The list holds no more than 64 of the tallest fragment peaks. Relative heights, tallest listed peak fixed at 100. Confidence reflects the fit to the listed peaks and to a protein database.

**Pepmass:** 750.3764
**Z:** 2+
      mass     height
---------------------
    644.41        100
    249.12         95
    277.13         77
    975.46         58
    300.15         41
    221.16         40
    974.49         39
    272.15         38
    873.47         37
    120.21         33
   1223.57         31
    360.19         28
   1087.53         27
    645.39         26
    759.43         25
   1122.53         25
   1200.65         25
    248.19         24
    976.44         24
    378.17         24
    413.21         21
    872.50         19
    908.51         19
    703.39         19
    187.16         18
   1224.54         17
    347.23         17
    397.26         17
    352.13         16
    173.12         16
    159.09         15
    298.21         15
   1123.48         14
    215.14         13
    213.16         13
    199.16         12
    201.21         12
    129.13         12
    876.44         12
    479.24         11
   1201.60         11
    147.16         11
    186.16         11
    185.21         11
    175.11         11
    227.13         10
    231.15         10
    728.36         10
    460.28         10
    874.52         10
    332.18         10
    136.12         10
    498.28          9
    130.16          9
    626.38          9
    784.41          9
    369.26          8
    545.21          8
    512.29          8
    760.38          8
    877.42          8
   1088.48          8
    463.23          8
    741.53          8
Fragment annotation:
129.13 y1-H2O
147.16 y1
231.15 y2-NH3
248.19 y2
249.12 a2
277.13 b2
347.23 y3
360.19 b3-H2O
378.17 b3
460.28 y4
626.38 y6-H2O
644.41 y6
645.39 y6 iso1
759.43 y7
760.38 y7 iso1
872.50 y8
975.46 y9
976.44 y9 iso1
1122.53 y10
1123.48 y10 iso1
1223.57 y11
1224.54 y11 iso1
Rank 1: FETFCLDPSLVTK
Match confidence: 0.99
Mods: none; Chemical formula: C69H106N14O21S; Monoisotopic mass: 1498.7378 Da; Bonds covered: 10 of 12; Species: Homo sapiens; Precursor neutral mass: 1498.738 Da; Order not fixed by the main ion series: F1-E2, P8-S9

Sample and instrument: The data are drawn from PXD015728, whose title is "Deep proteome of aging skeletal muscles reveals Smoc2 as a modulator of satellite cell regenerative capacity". Source species: Homo sapiens. The protease used was trypsin. The mass spectrometer used for acquisition was Orbitrap Fusion Lumos. Fragment masses are of low resolution, good to about 0.5 m/z.